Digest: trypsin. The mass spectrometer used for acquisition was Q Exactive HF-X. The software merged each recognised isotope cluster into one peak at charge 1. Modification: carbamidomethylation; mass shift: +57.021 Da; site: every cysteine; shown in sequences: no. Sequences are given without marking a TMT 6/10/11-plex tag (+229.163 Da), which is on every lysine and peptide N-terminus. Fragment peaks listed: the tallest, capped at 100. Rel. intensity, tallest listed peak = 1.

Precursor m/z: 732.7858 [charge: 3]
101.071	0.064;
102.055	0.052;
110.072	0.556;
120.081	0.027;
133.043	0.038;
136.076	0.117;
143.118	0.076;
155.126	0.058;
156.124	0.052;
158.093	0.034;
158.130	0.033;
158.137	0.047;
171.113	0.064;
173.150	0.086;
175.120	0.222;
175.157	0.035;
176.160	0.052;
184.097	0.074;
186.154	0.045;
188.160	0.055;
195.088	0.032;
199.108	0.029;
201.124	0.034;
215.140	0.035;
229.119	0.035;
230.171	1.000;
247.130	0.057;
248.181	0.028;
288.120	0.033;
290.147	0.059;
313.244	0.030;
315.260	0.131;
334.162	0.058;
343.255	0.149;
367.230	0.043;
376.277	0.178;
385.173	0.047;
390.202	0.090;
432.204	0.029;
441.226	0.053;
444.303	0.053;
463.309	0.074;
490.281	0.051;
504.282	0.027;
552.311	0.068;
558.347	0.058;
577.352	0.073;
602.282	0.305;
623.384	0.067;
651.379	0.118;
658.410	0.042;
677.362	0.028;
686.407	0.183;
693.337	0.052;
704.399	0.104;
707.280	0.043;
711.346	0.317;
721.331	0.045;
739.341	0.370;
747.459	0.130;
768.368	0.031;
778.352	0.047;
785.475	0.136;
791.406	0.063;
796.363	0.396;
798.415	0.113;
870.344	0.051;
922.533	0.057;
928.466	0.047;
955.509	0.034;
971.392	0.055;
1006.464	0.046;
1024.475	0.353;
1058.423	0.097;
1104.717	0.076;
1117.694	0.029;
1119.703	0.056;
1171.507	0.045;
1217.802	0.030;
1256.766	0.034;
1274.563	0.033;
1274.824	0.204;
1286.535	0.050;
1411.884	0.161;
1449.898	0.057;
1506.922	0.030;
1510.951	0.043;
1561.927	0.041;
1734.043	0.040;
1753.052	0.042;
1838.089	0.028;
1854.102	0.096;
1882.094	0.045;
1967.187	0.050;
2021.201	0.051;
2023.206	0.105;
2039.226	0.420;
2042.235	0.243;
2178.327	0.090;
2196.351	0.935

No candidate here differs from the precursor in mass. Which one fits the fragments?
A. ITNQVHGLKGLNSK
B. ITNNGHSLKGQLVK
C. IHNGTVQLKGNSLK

Answer: A
b and y ions with a match: 21 for A, 6 for B and 10 for C.

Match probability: 99%
Identified fragments: 230.171: intact tag, 2196.351: prec, 110.072: immonium H, 1274.824: y8, 686.407: b4, 376.277: y1, 1411.884: y9, 343.255: b1, 785.475: b5, 315.260: a1, 747.459: y5, 1854.102: y13, 1104.717: y6, 463.309: y2, 577.352: y3, 101.071: immonium Q, 558.347: b3, 1449.898: b9, 922.533: b6, 444.303: b2, 490.281: b7++, 1510.951: y10, 658.410: a4, 1753.052: y12, 1734.043: b12, 1506.922: b10, 1217.802: y7